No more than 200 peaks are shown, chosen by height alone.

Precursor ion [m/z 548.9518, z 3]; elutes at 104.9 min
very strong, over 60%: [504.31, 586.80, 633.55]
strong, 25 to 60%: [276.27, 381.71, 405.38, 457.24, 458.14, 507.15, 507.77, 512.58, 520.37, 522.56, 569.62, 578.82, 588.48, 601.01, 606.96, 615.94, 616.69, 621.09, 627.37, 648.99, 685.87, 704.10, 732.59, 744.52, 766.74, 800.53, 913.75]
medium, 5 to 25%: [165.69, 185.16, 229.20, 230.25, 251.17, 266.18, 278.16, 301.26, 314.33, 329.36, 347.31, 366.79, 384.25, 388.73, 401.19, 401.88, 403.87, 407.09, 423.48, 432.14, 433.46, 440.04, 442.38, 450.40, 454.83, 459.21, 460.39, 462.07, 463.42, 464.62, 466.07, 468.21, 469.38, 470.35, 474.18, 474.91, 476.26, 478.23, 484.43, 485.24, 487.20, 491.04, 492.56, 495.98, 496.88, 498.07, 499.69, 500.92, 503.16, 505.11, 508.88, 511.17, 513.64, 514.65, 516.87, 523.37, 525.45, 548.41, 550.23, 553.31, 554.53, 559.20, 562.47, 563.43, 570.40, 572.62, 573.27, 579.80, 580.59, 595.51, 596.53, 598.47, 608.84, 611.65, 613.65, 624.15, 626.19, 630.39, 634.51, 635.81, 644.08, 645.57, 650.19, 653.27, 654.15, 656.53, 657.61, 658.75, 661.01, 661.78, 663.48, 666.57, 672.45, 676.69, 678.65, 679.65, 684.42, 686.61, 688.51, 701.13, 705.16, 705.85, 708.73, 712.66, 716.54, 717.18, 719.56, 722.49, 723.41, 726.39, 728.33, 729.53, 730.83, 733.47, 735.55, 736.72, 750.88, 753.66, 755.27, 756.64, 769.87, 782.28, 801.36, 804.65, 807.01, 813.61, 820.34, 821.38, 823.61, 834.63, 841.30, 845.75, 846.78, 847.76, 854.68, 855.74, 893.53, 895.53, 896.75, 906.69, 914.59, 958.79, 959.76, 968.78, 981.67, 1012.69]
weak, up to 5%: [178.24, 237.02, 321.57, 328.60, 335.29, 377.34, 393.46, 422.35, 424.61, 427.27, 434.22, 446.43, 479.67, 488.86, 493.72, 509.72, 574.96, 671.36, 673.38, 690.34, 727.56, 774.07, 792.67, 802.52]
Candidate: SAAVEAAEALVEVETR
Probability: 0.99
Lower-ranked matches: nothing close
Molecular formula: C69H117N19O27
Theoretical neutral mass: 1643.8366 Da
Intensity explained: 23%
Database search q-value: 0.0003
Order not fixed by the main ion series: S1-A3, E5-A6, A7-E8, T15-R16
Fragment ions:
b3+	230.25
y2+	276.27
b4+	329.36
y3+	405.38
b10++	457.24
y4+	504.31
y4+ iso1	505.11
b11++	507.15
y10++	559.20
b13++	621.09
y5+	633.55
y5+ iso1	634.51
y13++	708.73
b8+	729.53
y6+	732.59
y6+ iso1	733.47
b9+	800.53
b9+ iso1	801.36
y7+	845.75
b10+	913.75
b10+ iso1	914.59
b11+	1012.69

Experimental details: The analysed material came from Haloferax volcanii. Nickel-chelating Sepharose affinity eluates dialyzed, trypsin digested, C18 desalted; nanoLC on 50 cm C18 column, Orbitrap Velos Pro, data-dependent CID or HCD MS/MS; Proteome Discoverer SEQUEST search. The sample: material: cytoplasmic extract, nickel affinity eluate; extract: His6-tag co-affinity isolation, tryptic digest. Digestion was done with trypsin. Spectra from LTQ Orbitrap Velos, fragmentation method CID. Expect fragment mass errors of up to 0.5 m/z.